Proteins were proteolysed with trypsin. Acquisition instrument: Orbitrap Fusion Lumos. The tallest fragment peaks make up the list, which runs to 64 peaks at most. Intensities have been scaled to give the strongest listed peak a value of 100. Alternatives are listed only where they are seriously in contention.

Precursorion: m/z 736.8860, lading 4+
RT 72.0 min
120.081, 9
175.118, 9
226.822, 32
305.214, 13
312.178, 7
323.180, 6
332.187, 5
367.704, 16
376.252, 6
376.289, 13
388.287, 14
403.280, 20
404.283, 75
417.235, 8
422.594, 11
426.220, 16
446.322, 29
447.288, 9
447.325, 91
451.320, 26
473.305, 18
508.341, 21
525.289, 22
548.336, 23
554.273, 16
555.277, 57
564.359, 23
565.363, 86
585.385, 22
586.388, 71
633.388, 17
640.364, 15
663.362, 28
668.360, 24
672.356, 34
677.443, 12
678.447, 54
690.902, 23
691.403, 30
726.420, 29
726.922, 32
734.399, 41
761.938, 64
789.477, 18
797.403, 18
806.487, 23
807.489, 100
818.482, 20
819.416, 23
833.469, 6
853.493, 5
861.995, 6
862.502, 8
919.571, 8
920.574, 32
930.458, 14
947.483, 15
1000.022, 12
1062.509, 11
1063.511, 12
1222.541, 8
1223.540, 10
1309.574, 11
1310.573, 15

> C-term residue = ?
Arginine, written R.

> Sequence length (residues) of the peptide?
The peptide is 21 residues long.

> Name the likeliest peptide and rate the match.
(+304.21)-AASEAVK(+304.21)DAALSC(+57.02)DQFFVNHR (99%)

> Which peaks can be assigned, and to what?
120.081 F immonium, 175.118 y1, 305.214 cleaved tag, 312.178 y2, 376.252 b1, 426.220 y3, 447.288 b2, 525.289 y4, 633.388 b7^2, 663.362 b4, 672.356 y5, 690.902 b8^2, 691.403 b8^2 isotope, 726.420 b9^2, 726.922 b9^2 isotope, 734.399 b5, 761.938 b10^2, 818.482 b11^2, 833.469 b6, 861.995 b12^2, 862.502 b12^2 isotope, 930.458 y7-NH3, 947.483 y7, 1062.509 y8, 1063.511 y8 isotope, 1222.541 y9, 1223.540 y9 isotope, 1309.574 y10, 1310.573 y10 isotope

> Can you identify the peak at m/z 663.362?
m/z 663.362 is due to b4, that is, the first 4 residues (AASE), charge 1+.

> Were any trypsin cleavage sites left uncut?
1: after K7.

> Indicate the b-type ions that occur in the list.
b1, b2, b4, b5, b6, b7, b8, b9, b10, b11 and b12.